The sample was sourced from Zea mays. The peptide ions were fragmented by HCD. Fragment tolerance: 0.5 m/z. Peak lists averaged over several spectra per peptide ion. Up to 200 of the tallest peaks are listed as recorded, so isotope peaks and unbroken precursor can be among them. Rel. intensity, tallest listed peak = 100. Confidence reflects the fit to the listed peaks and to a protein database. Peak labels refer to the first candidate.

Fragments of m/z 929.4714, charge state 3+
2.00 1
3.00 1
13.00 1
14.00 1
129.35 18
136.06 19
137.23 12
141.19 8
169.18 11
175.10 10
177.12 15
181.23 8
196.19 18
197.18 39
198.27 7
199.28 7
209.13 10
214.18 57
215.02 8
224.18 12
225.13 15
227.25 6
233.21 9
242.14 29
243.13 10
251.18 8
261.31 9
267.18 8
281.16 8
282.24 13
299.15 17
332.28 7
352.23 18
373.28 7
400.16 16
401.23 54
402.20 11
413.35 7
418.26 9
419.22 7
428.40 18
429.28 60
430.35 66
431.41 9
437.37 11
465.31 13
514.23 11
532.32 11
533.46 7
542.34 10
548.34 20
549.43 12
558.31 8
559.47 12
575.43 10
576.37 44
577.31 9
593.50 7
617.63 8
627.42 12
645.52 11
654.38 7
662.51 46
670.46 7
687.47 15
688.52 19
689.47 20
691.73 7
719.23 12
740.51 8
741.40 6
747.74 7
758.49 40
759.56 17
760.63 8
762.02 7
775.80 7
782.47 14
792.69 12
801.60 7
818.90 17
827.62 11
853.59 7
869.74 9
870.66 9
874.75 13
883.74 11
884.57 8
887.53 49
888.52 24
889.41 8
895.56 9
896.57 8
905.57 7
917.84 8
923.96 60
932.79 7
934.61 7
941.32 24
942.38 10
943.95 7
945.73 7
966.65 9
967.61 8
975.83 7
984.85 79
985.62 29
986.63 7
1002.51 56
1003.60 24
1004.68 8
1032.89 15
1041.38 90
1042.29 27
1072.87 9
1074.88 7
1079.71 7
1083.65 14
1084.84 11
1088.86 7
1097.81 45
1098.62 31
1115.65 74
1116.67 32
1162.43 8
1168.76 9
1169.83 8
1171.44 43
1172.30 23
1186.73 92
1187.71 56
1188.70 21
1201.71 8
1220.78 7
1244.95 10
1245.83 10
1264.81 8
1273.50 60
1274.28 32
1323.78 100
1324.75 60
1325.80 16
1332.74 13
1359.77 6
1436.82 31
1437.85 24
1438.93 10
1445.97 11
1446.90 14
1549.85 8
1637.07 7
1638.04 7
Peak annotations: y1 = 175.10 | a2 = 214.18 | b2 = 242.14 | b3-NH3 = 282.24 | b3 = 299.15 | y3 = 373.28 | y4-NH3 = 413.35 | b4-H2O = 428.40 | b4-NH3 = 429.28 | y4 = 430.35 | y4 isotope = 431.41 | y5-NH3 = 542.34 | y5 = 559.47 | b5-H2O = 575.43 | b5 = 593.50 | y12 2+ = 662.51 | y6-NH3 = 670.46 | y6 = 687.47 | b6-H2O = 688.52 | b6-NH3 = 689.47 | y13 2+ = 719.23 | y7-H2O = 740.51 | y7 = 758.49 | y7 isotope = 759.56 | b7-H2O = 801.60 | y15 2+ = 818.90 | b15-H2O 2+ = 827.62 | y16 2+ = 883.74 | y8 = 887.53 | y8 isotope = 888.52 | p-H2O 3+ = 923.96 | y17 2+ = 941.32 | y18 2+ = 984.85 | y9 = 1002.51 | y19 2+ = 1041.38 | y20 2+ = 1097.81 | y10 = 1115.65 | y10 isotope = 1116.67 | y21 2+ = 1171.44 | y11 = 1186.73 | y11 isotope = 1187.71 | b11-NH3 = 1220.78 | y22 2+ = 1244.95 | y23 2+ = 1273.50 | y12 = 1323.78 | y12 isotope = 1324.75 | b12-H2O = 1332.74 | y13 = 1436.82 | y13 isotope = 1437.85 | y14 = 1549.85 | y15 = 1637.07 | y15 isotope = 1638.04
Sequences that fit: {"QLGFFLLSDESLLHAIDEAQEGPTR": 0.99}
PTMs: none
Formula: C124H192N32O41
Calculated monoisotopic mass: 2785.3923 Da
Share of listed intensity explained: 58%
Bond coverage: 22 of 24